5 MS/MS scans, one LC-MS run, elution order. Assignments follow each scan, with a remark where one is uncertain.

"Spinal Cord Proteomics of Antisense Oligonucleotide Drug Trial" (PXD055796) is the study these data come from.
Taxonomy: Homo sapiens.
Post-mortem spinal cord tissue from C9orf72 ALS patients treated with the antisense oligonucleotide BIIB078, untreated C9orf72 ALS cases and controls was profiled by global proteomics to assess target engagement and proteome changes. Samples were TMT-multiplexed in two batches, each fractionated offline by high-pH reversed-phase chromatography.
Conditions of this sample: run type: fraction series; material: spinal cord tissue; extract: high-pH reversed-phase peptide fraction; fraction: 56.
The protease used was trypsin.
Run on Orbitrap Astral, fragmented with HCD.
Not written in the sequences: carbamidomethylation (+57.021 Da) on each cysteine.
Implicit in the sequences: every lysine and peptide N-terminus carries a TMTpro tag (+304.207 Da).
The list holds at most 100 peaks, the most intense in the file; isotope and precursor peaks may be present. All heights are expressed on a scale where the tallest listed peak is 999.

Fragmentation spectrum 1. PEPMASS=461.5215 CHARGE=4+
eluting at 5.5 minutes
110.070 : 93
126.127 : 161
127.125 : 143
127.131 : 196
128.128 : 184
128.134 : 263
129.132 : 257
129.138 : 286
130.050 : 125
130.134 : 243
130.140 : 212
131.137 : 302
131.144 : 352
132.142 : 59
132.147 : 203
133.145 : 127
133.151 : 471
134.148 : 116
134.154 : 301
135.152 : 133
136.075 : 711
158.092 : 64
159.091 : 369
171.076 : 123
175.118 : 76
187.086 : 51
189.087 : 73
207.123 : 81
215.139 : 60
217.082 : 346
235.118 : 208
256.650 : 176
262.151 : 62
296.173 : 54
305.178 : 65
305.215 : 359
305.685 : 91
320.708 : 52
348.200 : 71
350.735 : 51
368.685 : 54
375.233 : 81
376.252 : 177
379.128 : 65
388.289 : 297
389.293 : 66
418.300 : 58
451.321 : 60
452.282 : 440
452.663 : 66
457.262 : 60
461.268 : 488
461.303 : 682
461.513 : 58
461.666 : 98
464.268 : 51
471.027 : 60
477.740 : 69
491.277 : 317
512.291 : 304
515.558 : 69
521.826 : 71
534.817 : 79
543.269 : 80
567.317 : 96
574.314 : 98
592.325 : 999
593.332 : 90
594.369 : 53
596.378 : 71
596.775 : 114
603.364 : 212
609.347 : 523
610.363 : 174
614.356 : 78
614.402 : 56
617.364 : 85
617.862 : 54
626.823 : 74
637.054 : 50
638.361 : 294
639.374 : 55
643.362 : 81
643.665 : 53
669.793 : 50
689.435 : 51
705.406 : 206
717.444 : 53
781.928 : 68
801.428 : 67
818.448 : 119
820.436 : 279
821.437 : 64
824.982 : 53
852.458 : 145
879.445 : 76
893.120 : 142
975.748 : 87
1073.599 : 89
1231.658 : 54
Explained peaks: 110.070 imm H, 126.127 reporter, 127.125 reporter, 127.131 reporter, 128.128 reporter, 128.134 reporter, 129.132 reporter, 129.138 reporter, 130.134 reporter, 130.140 reporter, 131.137 reporter, 131.144 reporter, 132.142 reporter, 132.147 reporter, 133.145 reporter, 133.151 reporter, 134.148 reporter, 134.154 reporter, 135.152 reporter, 136.075 imm Y, 158.092 y1-17, 159.091 imm W, 175.118 y1, 207.123 internal PH-28, 235.118 internal PH, 256.650 y4^2, 262.151 y2, 296.173 y5-18^2, 305.178 y5^2, 305.215 whole tag, 348.200 internal PHL, 375.233 y3, 452.282 b1, 461.268 p^4, 464.268 y8^3, 512.291 y4, 592.325 y5-17, 593.332 y5-17+i, 609.347 y5, 610.363 a2, 617.364 b4^2, 617.862 b4^2+i, 638.361 b2, 801.428 b3
Proposed peptides:
* FWYKPHLSR as its M+1 isotope (prob. 0.99)

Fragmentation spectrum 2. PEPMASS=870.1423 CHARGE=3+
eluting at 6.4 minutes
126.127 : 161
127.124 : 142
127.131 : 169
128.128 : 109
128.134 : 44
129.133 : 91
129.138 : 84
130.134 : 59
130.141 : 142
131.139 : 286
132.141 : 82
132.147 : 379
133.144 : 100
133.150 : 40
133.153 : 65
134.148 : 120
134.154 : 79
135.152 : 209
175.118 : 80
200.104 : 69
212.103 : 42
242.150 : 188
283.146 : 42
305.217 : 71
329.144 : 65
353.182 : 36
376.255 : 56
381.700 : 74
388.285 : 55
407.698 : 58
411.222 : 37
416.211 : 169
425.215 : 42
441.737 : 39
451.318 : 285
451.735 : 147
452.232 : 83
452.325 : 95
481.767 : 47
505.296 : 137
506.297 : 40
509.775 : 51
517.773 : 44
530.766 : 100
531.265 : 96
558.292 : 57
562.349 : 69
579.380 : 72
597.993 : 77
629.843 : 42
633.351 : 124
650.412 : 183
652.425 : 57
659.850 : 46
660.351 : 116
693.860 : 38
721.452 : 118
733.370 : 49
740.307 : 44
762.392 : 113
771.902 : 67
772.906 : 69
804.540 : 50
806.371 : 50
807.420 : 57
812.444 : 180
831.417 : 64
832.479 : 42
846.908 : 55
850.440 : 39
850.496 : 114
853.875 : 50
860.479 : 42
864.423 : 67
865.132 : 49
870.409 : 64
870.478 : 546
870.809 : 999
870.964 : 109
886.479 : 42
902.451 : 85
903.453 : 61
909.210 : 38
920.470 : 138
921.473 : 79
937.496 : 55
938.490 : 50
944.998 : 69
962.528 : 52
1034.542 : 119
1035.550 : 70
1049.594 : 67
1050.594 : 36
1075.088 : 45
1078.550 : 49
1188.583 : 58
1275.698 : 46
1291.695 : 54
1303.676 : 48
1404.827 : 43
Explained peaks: 126.127 reporter, 127.124 reporter, 127.131 reporter, 128.128 reporter, 128.134 reporter, 129.133 reporter, 129.138 reporter, 130.134 reporter, 130.141 reporter, 131.139 reporter, 132.141 reporter, 132.147 reporter, 133.144 reporter, 133.150 reporter, 133.153 reporter, 134.148 reporter, 134.154 reporter, 135.152 reporter, 305.217 whole tag, 329.144 internal AQE, 376.255 b1, 451.318 y1, 452.325 y1+i, 505.296 b2, 506.297 b2+i, 562.349 y2-17, 579.380 y2, 633.351 b3, 650.412 y3, 659.850 b9^2, 721.452 y4, 762.392 b4, 771.902 b11-17^2, 807.420 b12-17^2, 831.417 b5-18, 832.479 y5-18, 850.496 y5, 902.451 b6-18, 903.453 b6-18+i, 920.470 b6, 921.473 b6+i, 1049.594 y7, 1050.594 y7+i, 1188.583 b8-17
Proposed peptides:
* AEQESARQ[Deamidated]LQLAQEAAQK (prob. 0.90)

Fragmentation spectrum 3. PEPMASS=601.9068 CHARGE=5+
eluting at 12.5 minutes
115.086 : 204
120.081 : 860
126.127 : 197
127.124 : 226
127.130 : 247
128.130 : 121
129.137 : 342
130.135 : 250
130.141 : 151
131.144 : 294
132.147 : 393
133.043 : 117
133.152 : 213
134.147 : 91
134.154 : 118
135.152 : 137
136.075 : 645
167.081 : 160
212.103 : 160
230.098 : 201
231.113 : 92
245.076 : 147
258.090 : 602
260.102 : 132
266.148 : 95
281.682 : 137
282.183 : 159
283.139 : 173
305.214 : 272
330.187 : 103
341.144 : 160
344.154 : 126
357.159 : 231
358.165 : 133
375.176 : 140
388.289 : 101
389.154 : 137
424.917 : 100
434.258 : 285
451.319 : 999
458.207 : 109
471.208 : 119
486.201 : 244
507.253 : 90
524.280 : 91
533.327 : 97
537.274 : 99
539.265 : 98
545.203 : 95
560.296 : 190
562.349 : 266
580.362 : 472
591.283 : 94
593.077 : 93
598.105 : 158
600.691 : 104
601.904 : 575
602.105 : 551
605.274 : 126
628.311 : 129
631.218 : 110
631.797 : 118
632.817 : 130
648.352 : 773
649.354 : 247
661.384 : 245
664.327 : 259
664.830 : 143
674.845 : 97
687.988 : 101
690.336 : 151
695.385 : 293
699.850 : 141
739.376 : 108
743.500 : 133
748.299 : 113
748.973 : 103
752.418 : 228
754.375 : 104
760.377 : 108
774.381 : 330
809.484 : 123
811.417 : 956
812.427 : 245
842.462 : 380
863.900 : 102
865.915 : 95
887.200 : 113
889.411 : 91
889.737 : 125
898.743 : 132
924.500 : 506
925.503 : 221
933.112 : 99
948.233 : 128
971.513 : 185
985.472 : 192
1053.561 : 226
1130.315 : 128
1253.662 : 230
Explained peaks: 120.081 imm F, 126.127 reporter, 127.124 reporter, 127.130 reporter, 128.130 reporter, 129.137 reporter, 130.135 reporter, 130.141 reporter, 131.144 reporter, 132.147 reporter, 133.043 imm C(cam), 133.152 reporter, 134.147 reporter, 134.154 reporter, 135.152 reporter, 136.075 imm Y, 212.103 internal NP, 230.098 internal PC-28, 245.076 internal DE, 258.090 internal PC, 281.682 y2-18^2, 282.183 internal PAL, 283.139 internal NPA, 305.214 whole tag, 344.154 internal TQN, 357.159 internal PCV, 434.258 b1, 451.319 y1, 486.201 internal PCVE, 533.327 b2, 539.265 internal PALPC, 562.349 y2-18, 580.362 y2, 598.105 p-18^5, 648.352 b3, 649.354 b3+i, 664.327 y8^2, 664.830 y8^2+i, 695.385 y3, 748.299 internal PCVEFD, 811.417 b4, 812.427 b4+i, 842.462 y4, 924.500 b5, 925.503 b5+i, 971.513 y5, 1053.561 b6
Proposed peptides:
* EVDYLETQNPALPCVEFDEK as its M+1 isotope (prob. 0.99)

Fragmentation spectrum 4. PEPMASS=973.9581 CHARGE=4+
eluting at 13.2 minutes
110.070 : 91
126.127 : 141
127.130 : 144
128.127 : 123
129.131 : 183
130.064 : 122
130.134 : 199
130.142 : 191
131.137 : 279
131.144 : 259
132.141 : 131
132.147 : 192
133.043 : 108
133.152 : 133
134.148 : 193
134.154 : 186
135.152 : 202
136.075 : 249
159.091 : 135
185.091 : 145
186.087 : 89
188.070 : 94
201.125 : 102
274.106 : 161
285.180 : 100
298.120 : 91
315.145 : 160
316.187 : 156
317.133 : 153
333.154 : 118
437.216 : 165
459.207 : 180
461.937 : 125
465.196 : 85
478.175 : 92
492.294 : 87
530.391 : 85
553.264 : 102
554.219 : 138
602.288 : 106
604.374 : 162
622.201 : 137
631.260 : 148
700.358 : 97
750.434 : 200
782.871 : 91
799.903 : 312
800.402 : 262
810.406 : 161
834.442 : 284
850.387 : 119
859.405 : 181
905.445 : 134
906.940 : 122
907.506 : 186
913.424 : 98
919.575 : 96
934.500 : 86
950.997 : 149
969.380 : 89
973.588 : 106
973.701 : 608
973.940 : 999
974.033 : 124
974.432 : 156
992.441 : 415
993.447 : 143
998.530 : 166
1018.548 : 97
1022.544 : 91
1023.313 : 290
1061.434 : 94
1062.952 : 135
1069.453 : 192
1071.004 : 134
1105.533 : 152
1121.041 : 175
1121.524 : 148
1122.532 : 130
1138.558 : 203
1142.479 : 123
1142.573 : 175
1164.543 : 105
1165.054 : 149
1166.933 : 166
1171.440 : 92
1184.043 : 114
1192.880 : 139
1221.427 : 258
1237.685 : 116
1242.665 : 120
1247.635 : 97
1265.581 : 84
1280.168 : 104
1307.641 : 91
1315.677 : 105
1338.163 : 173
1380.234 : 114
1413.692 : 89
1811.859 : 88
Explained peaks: 126.127 reporter, 127.130 reporter, 128.127 reporter, 129.131 reporter, 130.134 reporter, 130.142 reporter, 131.137 reporter, 131.144 reporter, 132.141 reporter, 132.147 reporter, 133.043 imm C(cam), 133.152 reporter, 134.148 reporter, 134.154 reporter, 135.152 reporter, 159.091 imm W, 201.125 y2-18, 316.187 y3, 459.207 y8-18^2, 553.264 y10^2, 782.871 y13^2, 799.903 b8^2, 800.402 b8^2+i, 973.701 p^4, 992.441 y9, 993.447 y9+i, 1069.453 b6, 1105.533 y10, 1121.041 b14^2, 1164.543 b15^2, 1165.054 b15^2+i, 1192.880 b25^3
Proposed peptides:
* EEMEMDPKPDLDSDSWCLLGTDSCRPSL as its M+1 isotope (prob. 0.40)

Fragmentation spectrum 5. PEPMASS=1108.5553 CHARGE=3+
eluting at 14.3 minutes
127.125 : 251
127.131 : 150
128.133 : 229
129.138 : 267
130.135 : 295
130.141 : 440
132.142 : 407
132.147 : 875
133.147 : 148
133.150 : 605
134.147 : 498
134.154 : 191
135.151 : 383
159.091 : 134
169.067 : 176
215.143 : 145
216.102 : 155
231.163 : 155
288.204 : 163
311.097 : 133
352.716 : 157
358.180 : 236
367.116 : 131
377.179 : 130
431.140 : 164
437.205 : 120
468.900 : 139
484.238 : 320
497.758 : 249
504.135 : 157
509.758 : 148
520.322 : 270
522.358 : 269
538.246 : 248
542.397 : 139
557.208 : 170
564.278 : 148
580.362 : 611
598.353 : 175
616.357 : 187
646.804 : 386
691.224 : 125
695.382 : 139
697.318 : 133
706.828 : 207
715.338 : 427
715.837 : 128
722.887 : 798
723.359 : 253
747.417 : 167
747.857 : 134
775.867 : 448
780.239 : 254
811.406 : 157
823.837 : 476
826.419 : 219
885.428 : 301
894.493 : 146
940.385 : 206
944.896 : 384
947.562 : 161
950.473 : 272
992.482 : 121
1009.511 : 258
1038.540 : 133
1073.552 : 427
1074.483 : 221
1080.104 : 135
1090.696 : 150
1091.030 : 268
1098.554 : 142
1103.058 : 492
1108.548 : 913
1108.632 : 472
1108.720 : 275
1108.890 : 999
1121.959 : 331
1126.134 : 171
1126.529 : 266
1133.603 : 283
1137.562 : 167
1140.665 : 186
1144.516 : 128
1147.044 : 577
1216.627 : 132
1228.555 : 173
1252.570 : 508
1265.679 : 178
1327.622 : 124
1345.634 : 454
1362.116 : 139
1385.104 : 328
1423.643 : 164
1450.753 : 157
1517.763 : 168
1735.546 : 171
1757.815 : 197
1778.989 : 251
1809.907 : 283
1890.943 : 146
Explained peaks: 127.125 reporter, 127.131 reporter, 128.133 reporter, 129.138 reporter, 130.135 reporter, 130.141 reporter, 132.142 reporter, 132.147 reporter, 133.147 reporter, 133.150 reporter, 134.147 reporter, 134.154 reporter, 135.151 reporter, 580.362 y2, 695.382 y3, 697.318 b3-18, 715.338 b3, 723.359 b10^2, 894.493 y5, 992.482 y6-17, 1009.511 y6, 1126.529 b7-18, 1137.562 y7, 1144.516 b7, 1228.555 b8-17, 1327.622 b9-17
Proposed peptides:
* YSCDRSATVTRLEDLLQDAQDEK as its M+2 isotope (prob. 0.25)
* YSCDRSATVTRLEDLLQ[Deamidated]DAQDEK as its M+1 isotope (prob. 0.15)
The 1 Da shift has two readings: isotope or deamidation.